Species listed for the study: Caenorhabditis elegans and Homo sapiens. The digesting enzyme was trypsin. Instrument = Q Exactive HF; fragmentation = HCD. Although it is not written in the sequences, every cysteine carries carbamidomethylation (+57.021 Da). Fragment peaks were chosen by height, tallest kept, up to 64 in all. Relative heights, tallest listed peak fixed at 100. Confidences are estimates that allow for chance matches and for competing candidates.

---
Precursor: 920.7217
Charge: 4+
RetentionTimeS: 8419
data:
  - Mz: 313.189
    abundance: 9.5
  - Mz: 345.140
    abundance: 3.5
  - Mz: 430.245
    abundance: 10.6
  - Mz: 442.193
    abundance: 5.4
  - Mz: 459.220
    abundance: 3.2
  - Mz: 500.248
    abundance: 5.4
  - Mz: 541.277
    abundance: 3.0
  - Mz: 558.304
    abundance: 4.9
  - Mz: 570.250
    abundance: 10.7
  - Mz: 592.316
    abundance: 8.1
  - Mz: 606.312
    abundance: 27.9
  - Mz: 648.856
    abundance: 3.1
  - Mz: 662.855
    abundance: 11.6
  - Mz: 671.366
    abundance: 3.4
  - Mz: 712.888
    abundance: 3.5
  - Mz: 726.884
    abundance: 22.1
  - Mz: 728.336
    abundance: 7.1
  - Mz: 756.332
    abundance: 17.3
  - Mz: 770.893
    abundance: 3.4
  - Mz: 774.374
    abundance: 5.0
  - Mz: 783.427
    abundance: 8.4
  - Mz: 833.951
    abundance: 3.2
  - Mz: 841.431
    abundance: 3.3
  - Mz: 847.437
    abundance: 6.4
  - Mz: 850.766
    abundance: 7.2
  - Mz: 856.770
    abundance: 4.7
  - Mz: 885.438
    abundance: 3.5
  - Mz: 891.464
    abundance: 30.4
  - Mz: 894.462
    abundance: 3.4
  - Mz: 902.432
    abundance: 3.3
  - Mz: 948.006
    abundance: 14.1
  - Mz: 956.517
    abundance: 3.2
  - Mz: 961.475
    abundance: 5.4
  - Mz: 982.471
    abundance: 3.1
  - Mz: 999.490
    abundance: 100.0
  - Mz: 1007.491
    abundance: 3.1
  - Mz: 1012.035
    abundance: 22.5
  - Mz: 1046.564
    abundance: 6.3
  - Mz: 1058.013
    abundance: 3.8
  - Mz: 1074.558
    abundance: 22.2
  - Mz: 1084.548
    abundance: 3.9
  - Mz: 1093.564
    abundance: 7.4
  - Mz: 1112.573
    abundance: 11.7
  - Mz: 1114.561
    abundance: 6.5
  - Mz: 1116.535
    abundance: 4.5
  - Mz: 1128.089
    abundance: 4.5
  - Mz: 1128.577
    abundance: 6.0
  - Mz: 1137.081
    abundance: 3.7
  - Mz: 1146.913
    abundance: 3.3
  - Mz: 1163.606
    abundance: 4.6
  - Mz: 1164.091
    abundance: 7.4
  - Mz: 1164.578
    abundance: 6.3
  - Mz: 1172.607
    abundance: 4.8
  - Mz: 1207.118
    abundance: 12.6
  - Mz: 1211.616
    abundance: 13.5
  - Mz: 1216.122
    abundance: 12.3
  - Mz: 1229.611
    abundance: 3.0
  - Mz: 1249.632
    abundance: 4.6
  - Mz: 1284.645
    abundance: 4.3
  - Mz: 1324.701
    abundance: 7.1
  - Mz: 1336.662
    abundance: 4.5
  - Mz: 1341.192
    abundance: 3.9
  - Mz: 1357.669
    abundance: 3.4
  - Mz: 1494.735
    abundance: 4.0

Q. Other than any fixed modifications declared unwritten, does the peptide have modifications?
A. None.

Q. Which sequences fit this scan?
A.
#1 LQAVDDRYIHLQLTDIQYSASHIPQSEQWPK | high, 99%

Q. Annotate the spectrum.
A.
430.245	y3
558.304	y4
774.374	y6
902.432	y7
999.490	y8
500.248	y8 2+
1112.573	y9
1249.632	y10
1336.662	y11
1494.735	y13
1007.491	y17 2+
1058.013	y18 2+
1114.561	y19 2+
1146.913	y29 3+
313.189	b3
961.475	b8
1074.558	b9
1211.616	b10
606.312	b10 2+
1324.701	b11
662.855	b11 2+
726.884	b12 2+
783.427	b13 2+
833.951	b14 2+
891.464	b15 2+
948.006	b16 2+
1012.035	b17 2+
1093.564	b18 2+
1137.081	b19 2+
1172.607	b20 2+
1216.122	b21 2+
1284.645	b22 2+
856.770	b22 3+
1341.192	b23 2+
894.462	b23 3+
541.277	y4-NH3
982.471	y8-NH3
1128.577	b19-NH3 2+
1163.606	b20-H2O 2+
1164.091	b20-NH3 2+
1207.118	b21-H2O 2+
1046.564	a9
345.140	int(QSE)
442.193	int(PQSE)
570.250	int(PQSEQ)
756.332	int(PQSEQW)

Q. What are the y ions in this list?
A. y3, y4, y6, y7, y8, y9, y10, y11, y13, y17, y18, y19 and y29.

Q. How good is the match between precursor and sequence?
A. Using the theoretical m/z of 920.7180, one obtains an error of +4.0 ppm.

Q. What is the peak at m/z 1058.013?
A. m/z 1058.013 is y18 2+: the last 18 residues (TDIQYSASHIPQSEQWPK), charge 2+.

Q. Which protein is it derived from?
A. Vitellogenin-5 (vit-5, P06125, Caenorhabditis elegans), residues 60 to 90.